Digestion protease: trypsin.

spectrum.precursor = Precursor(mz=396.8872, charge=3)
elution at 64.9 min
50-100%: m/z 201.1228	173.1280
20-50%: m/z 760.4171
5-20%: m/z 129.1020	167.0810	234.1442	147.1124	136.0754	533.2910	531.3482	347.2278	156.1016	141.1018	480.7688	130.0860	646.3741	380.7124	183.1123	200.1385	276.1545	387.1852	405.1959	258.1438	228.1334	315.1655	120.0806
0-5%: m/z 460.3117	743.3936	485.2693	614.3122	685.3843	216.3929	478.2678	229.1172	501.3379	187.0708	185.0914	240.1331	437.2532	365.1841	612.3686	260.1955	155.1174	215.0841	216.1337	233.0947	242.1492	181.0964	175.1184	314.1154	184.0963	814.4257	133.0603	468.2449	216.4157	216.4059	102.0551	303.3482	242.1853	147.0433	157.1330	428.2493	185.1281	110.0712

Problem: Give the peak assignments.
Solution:
| m/z | ion |
|---|---|
| 147.1124 | y1 +K |
| 276.1545 | y2 +E |
| 405.1959 | y3 +E |
| 533.2910 | y4 +K |
| 646.3741 | y5 +I |
| 760.4171 | y6 +N |
| 380.7124 | y6^2+ |
| 437.2532 | y7^2+ +L |
| 480.7688 | y8^2+ +S |
| 229.1172 | b2 +DI |
| 129.1020 | y1-18 |
| 130.0860 | y1-17 |
| 258.1438 | y2-18 |
| 387.1852 | y3-18 |
| 743.3936 | y6-17 |
| 428.2493 | y7-18^2+ |
| 201.1228 | a2 |
| 200.1385 | LN-28 internal |
| 228.1334 | LN internal |
| 242.1853 | IK internal |
| 315.1655 | SLN internal |
| 485.2693 | NIKE internal |
| 102.0551 | immonium E |

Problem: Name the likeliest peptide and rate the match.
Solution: DISLNIKEEK (prob. 99%)

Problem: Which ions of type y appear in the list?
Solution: y1, y2, y3, y4, y5, y6, y7 and y8.

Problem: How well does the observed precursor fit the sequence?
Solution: Calculated m/z 396.8872 implies an error of 0.0 ppm.